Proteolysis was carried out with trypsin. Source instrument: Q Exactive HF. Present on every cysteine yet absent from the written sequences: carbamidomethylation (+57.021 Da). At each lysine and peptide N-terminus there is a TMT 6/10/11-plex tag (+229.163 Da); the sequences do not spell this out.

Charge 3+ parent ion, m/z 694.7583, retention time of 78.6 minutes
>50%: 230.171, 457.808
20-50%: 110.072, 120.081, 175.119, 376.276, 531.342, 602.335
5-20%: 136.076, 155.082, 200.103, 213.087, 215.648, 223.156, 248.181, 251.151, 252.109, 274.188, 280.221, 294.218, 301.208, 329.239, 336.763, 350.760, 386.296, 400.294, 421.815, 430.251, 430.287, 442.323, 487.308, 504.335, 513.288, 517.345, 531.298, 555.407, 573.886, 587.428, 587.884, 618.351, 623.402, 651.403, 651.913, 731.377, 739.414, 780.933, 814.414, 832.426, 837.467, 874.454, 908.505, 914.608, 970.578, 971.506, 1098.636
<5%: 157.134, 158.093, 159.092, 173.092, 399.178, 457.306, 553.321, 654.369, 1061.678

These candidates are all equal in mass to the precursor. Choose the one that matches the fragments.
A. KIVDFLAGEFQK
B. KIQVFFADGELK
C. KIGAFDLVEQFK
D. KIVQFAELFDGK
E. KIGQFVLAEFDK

The answer is A. b and y ion matches: 16 for A, 4 for B, 6 for C, 5 for D and 4 for E.

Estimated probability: 0.99
Fragment assignments: [(376.276, "y1"), (504.335, "y2"), (651.403, "y3"), (837.467, "y5"), (908.505, "y6"), (587.428, "b1"), (294.218, "b1++"), (350.760, "b2++"), (400.294, "b3++"), (914.608, "b4"), (457.808, "b4++"), (1061.678, "b5"), (531.342, "b5++"), (587.884, "b6++"), (623.402, "b7++"), (651.913, "b8++"), (487.308, "y2-NH3"), (739.414, "y11-H2O++"), (120.081, "imm(F)"), (230.171, "tag ion")]